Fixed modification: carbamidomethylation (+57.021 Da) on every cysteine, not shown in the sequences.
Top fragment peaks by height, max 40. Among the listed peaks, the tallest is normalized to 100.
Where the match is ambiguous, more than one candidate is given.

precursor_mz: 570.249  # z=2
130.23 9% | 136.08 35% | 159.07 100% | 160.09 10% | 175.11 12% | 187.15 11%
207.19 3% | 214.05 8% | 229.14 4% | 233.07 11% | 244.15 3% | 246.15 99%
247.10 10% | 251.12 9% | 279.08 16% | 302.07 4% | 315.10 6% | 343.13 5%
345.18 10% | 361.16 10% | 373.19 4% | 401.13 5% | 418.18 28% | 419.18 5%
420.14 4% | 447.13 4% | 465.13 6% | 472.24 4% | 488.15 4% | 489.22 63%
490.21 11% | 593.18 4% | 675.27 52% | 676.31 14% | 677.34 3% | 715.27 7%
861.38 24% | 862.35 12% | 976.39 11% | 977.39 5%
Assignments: y1 (175.11); y2 (246.15); y3 (361.16); y4 (418.18); y5 (489.22); y6 (675.27); y7 (861.38); y8 (976.39); b2 (279.08); b3 (465.13); y2-NH3 (229.14); y3-H2O (343.13); y4-NH3 (401.13); y5-NH3 (472.24); b3-H2O (447.13); a2 (251.12); imm(W) (159.07); y4 iso1 (419.18); y5 iso1 (490.21); y6 iso1 (676.31); y7 iso1 (862.35); y8 iso1 (977.39)
Possible peptides:
* YDWWAGN[Deamidated]AR (99%)
Modifications: deamidation on N7
Elemental formula: C53H66N14O15
Theoretical neutral mass: 1138.4832 Da
Share of listed intensity explained: 77%
Residues whose order the peaks leave open: none

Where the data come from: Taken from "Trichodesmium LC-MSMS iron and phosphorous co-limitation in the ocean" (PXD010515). The sample derives from Trichodesmium erythraeum IMS101. The sample: strain: IMS101. Peptides were produced with trypsin as the protease. Acquisition instrument: Orbitrap Fusion. Fragment m/z values are accurate only to about 0.5.